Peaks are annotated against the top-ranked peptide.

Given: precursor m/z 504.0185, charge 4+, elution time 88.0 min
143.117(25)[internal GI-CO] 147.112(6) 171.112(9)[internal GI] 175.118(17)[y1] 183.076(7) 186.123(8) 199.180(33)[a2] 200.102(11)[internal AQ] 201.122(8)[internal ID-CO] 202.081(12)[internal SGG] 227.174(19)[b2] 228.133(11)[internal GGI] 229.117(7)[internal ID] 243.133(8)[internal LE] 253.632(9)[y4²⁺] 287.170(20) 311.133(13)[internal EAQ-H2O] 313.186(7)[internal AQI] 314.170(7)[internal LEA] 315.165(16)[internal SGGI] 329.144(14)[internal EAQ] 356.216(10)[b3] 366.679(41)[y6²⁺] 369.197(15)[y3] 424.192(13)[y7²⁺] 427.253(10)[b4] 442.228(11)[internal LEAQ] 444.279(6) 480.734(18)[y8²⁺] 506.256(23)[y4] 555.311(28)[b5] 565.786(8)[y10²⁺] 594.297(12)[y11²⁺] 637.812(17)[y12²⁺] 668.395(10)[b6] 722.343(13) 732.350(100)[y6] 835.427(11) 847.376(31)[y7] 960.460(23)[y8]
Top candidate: LLEAQIASGGIIDPEHGHR (confident)
Calculated mass: 2012.0439 Da; Share of listed intensity explained: 89%; Bonds covered: 14 of 18; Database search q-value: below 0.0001; Species: Sparus aurata; Neutral mass: 2012.045 Da

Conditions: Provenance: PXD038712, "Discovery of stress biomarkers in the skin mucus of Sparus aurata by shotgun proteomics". Origin (species): Sparus aurata. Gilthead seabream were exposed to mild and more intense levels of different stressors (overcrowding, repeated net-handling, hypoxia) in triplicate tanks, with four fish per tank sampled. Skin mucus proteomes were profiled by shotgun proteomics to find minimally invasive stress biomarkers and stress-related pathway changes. The sample: material: skin mucus; treatment: hypoxia. The digesting enzyme was trypsin. Data acquired on Q Exactive.